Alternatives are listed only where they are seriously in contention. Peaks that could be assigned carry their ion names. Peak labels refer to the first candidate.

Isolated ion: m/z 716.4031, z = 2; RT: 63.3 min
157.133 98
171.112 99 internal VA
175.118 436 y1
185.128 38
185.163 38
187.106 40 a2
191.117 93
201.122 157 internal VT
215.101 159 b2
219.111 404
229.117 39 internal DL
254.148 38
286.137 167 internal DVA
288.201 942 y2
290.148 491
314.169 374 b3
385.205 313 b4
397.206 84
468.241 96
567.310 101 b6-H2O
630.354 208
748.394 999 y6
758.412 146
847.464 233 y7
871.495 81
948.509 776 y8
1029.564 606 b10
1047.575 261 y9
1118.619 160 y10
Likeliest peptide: VDVAVTVPFTDLR, probable, 90%
Modified residues: none | Chemical formula: C65H106N16O20 | Calculated monoisotopic mass: 1430.7769 Da | Bonds covered: 9 of 12 | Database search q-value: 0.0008 | Observed mass: 1430.792 Da

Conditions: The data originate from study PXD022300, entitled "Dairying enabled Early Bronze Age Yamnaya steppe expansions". Protease used: trypsin. MS instrument: Q Exactive HF.